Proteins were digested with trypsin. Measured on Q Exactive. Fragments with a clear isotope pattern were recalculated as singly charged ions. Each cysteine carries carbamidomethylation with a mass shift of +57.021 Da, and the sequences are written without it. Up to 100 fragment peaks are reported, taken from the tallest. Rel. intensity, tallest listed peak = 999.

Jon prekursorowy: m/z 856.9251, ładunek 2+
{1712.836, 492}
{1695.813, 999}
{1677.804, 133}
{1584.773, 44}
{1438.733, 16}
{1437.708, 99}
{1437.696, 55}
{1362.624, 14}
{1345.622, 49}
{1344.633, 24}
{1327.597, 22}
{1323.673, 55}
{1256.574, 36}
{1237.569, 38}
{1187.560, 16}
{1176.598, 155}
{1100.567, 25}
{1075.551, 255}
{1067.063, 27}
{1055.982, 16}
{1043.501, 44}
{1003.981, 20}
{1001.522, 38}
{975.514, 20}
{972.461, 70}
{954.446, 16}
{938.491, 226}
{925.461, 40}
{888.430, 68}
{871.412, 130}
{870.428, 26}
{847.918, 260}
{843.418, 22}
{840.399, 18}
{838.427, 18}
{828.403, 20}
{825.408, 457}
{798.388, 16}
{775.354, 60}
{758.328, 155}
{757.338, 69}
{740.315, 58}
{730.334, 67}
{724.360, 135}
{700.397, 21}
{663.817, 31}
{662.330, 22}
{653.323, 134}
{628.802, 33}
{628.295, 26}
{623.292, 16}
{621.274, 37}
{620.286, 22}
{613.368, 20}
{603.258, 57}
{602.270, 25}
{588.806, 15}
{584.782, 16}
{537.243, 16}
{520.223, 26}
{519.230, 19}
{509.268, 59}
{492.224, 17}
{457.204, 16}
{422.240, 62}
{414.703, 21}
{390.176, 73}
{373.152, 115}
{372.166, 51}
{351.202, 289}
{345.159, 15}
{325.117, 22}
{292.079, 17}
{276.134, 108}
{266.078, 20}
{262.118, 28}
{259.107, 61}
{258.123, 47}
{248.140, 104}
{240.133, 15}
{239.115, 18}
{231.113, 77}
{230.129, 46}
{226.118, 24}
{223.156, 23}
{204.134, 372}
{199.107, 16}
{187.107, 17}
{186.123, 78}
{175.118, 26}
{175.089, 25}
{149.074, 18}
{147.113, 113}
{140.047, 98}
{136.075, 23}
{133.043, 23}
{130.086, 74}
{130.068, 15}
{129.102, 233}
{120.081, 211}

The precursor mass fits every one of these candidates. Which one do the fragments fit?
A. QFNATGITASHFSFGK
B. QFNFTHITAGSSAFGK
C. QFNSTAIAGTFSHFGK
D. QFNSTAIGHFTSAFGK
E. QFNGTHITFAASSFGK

Choose B, QFNFTHITAGSSAFGK. Matched fragment ions of the b and y series: 10 for A, 22 for B, 10 for C, 12 for D and 11 for E.

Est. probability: 99%
Ions assigned: 120.081 imm(F), 129.102 y1-H2O, 130.086 y1-NH3, 147.113 y1, 186.123 y2-H2O, 187.107 y2-NH3, 204.134 y2, 239.115 int. TH, 248.140 a2, 258.123 b2-H2O, 259.107 b2-NH3, 262.118 int. FN, 276.134 b2, 351.202 y3, 372.166 b3-H2O, 373.152 b3-NH3, 390.176 b3, 422.240 y4, 509.268 y5, 519.230 b4-H2O, 520.223 b4-NH3, 537.243 b4, 588.806 y12²⁺, 620.286 b5-H2O, 621.274 b5-NH3, 653.323 y7, 662.330 y13²⁺, 724.360 y8, 757.338 b6-H2O, 758.328 b6-NH3, 775.354 b6, 825.408 y9, 847.918 precursor-H2O²⁺, 870.428 b7-H2O, 871.412 b7-NH3, 888.430 b7, 938.491 y10, 972.461 b8-NH3, 1043.501 b9-NH3, 1075.551 y11, 1176.598 y12, 1187.560 b11-NH3, 1323.673 y13, 1344.633 b13-H2O, 1345.622 b13-NH3, 1362.624 b13, 1437.708 y14, 1584.773 y15, 1712.836 precursor